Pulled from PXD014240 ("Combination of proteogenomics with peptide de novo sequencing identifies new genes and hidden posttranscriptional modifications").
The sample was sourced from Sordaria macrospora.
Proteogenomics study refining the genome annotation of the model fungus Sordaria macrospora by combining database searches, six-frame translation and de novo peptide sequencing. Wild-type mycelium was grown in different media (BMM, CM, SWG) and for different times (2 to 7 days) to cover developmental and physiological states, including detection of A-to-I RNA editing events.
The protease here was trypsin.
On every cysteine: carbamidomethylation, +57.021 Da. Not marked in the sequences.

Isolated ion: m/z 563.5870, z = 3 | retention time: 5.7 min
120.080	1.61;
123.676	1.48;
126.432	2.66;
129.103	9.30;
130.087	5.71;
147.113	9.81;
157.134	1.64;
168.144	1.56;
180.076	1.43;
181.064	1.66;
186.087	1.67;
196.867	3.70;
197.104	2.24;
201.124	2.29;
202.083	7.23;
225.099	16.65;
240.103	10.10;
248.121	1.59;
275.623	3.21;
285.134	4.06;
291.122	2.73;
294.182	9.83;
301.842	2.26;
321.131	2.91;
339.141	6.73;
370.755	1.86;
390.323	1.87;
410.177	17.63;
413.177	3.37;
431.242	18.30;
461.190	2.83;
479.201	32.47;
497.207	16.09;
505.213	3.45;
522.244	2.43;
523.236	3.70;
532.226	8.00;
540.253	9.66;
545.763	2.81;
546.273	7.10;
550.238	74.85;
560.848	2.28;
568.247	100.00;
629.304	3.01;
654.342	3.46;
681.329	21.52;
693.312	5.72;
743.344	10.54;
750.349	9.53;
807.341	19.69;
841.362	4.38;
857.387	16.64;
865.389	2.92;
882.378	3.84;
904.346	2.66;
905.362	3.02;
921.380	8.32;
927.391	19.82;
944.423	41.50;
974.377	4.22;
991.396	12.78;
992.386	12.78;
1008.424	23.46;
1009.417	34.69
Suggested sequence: HSNASAISNNM(+15.99)DHFK 99%
PTMs: oxidation on M11
Monoisotopic mass: 1687.7373 Da
Error: +1.1 ppm
Share of listed intensity explained: 80%
Bond coverage: 13 of 14
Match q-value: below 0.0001
Taxon: Sordaria macrospora
Precursor neutral mass: 1687.739 Da
Peaks accounted for: [(147.11, "y1"), (294.18, "y2"), (431.24, "y3"), (546.27, "y4"), (693.31, "y5"), (807.34, "y6"), (921.38, "y7"), (461.19, "y7²⁺"), (1008.42, "y8"), (225.10, "b2"), (339.14, "b3"), (410.18, "b4"), (497.21, "b5"), (568.25, "b6"), (681.33, "b7"), (129.10, "y1-H2O"), (130.09, "y1-NH3"), (629.30, "y5-CH4SO"), (743.34, "y6-CH4SO"), (857.39, "y7-CH4SO"), (904.35, "y7-NH3"), (944.42, "y8-CH4SO"), (991.40, "y8-NH3"), (321.13, "b3-H2O"), (479.20, "b5-H2O"), (240.10, "b5-H2O²⁺"), (550.24, "b6-H2O"), (275.62, "b6-H2O²⁺"), (750.35, "b8-H2O"), (865.39, "b9-NH3"), (197.10, "a2"), (540.25, "a6"), (186.09, "NA internal"), (201.12, "IS internal"), (202.08, "SN internal"), (285.13, "HF internal"), (120.08, "Imm-F")]